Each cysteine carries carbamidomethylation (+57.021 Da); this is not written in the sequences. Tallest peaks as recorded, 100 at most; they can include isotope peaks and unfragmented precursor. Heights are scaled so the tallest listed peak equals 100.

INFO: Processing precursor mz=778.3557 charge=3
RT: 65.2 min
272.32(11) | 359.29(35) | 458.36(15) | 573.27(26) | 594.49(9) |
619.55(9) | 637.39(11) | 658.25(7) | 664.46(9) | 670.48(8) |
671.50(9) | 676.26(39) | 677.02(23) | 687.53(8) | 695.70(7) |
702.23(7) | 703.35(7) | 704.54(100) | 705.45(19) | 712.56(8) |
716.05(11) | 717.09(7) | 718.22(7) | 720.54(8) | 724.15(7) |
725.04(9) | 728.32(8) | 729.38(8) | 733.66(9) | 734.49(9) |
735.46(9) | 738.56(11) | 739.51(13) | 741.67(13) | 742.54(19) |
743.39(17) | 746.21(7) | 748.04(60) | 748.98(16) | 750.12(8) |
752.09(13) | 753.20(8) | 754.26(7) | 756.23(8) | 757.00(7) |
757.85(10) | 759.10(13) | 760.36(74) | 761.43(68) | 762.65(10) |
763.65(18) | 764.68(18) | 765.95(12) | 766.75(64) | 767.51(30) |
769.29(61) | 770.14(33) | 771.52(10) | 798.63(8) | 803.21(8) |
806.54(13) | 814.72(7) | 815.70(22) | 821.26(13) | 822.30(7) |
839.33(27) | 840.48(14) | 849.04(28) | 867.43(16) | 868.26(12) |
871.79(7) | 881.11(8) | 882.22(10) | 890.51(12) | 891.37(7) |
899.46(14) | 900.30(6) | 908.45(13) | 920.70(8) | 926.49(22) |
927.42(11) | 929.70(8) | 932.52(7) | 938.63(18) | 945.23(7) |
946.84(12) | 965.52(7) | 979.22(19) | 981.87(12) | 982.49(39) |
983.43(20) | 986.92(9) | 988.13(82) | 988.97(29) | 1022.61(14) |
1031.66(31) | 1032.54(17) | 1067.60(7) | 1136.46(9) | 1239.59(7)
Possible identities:
#1 ISGDYTTTSPTNIDYMDVSPR	very strong, 99%
Mods: none | Calculated mass: 2332.0529 Da | Bonds covered: 12 of 20 | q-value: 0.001 | Source protein: DNA-directed RNA polymerase subunit beta (rpoB, Q59191) | Precursor neutral mass: 2332.045 Da | Order not fixed by the main ion series: I1-Y5, P10-I13, P20-R21
Labelled peaks: y2 (272.32) | y3 (359.29) | y4 (458.36) | y5 (573.27) | b6 (637.39) | b13^2 (676.26) | y6 or y12^2 (704.54) | b7 (738.56) | y13^2 (748.04) | y14^2 (798.63) | b15-18^2 (806.54) | b15^2 (815.70) | b8 (839.33) | b8+i (840.48) | y15^2 (849.04) | y7 (867.43) | b16^2 (881.11) | y16^2 (899.46) | b9-18 (908.45) | b9 (926.49) | b9+i (927.42) | b17^2 (938.63) | y8-17 (965.52) | b18-18^2 (979.22) | y8 (982.49) | y8+i (983.43) | b18^2 (988.13) | b19^2 (1031.66)

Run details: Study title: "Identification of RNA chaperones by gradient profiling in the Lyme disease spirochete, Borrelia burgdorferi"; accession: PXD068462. Taxon: Borreliella burgdorferi. Gradient profiling of Borrelia burgdorferi lysate on a glycerol gradient to find RNA-binding proteins that co-sediment with small RNAs and nascent mRNAs. Proteins in each gradient fraction of one lysate were identified by label-free LC-MS/MS; candidate proteins were then tested for RNA chaperone activity in vitro. Sample conditions: run type: fraction series; strain: B31-5A4; material: cell lysate; medium: BSK-II medium; extract: glycerol gradient 10-40% fraction; fraction: fraction 7. Peptides were generated by digestion with trypsin. Instrument: LTQ Orbitrap Velos (fragmentation by CID). Fragment tolerance: 0.5 m/z.